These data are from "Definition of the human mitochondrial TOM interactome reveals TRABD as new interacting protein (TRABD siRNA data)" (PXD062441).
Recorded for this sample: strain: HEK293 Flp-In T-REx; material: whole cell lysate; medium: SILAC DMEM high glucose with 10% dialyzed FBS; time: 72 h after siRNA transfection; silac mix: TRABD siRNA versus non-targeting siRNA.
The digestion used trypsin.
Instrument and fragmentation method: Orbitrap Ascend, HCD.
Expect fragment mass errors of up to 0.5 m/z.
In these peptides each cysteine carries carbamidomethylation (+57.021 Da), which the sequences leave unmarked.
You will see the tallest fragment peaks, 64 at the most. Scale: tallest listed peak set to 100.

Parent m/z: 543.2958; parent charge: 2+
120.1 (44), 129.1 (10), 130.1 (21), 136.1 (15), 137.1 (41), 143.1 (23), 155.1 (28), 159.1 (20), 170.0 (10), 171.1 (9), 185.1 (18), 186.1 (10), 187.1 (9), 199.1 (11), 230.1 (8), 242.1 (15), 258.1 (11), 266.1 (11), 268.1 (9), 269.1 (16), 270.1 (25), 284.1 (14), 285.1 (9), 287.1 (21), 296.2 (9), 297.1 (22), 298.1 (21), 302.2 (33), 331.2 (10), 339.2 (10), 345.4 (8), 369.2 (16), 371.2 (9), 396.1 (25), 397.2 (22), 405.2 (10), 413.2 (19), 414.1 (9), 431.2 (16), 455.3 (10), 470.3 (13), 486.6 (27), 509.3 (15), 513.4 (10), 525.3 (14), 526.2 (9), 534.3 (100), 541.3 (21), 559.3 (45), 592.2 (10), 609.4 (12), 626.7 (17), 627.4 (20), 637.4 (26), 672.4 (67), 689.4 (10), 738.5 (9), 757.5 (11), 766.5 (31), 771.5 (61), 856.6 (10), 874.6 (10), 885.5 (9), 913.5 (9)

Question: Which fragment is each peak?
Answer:
y(1)	155.1
y(2)	302.2
y(3)	431.2
y(4)	559.3
y(5)	672.4
y(6)	771.5
y(1)-H2O	137.1
y(3)-H2O	413.2
b(2)-H2O	297.1
b(3)-H2O	396.1
b(4)-H2O	509.3
b(5)-H2O	637.4
b(6)-H2O	766.5
b(7)-H2O	913.5
a(2)	287.1
prec-H2O^2	534.3
Imm-F	120.1
Imm-W	159.1

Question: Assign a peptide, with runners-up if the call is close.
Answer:
#1 QWVIQEFK[+8.0142]	secure

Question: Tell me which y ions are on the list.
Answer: y1, y2, y3, y4, y5 and y6.

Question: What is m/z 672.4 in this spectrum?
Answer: m/z: 672.4 | Ion: y(5) | Description: the last 5 residues (IQEFK), charge 1+

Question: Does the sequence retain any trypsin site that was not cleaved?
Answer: None.

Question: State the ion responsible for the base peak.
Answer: You are looking at prec-H2O^2 at m/z 534.3, which corresponds to the whole peptide after loss of water.